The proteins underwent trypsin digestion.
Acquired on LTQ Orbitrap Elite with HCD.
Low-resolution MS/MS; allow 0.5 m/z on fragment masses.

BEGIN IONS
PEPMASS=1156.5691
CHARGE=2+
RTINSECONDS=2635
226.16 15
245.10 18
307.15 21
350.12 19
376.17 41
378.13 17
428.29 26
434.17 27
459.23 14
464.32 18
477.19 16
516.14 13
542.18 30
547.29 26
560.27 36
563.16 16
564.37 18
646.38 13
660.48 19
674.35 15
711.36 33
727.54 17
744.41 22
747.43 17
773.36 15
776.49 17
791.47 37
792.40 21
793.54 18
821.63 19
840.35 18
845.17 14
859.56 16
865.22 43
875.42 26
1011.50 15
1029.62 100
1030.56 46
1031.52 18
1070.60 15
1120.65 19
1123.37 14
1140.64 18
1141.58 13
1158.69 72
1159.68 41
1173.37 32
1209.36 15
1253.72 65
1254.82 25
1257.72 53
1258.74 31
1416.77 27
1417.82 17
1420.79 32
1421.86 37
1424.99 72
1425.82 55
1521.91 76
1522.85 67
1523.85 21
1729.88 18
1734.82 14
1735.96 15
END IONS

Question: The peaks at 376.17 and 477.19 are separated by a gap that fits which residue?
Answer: A residue mass of 101.05, that of threonine (T), matches the observed gap of 101.02.

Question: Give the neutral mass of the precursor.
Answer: It comes to 2311.124 Da, via (m/z − 1.00728) × 2.

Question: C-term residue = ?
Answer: It is lysine (K).

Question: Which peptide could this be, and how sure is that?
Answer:
  DIM[+15.9949]TTNVTYVEPNASILDTAK | 0.99

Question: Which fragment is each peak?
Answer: 434.17 y4, 547.29 y5, 660.48 y6, 747.43 y7, 1029.62 y10, 1158.69 y11, 1257.72 y12, 1420.79 y13, 711.36 y13++, 1521.91 y14, 1734.82 y16, 376.17 b3, 477.19 b4, 791.47 b7, 1011.50 y10-H2O, 1140.64 y11-H2O, 459.23 b4-H2O, 560.27 b5-H2O, 674.35 b6-H2O, 773.36 b7-H2O, 875.42 b8-NH3, 792.40 b7 isotope, 1030.56 y10 isotope, 1159.68 y11 isotope, 1258.74 y12 isotope, 1522.85 y14 isotope, 1735.96 y16 isotope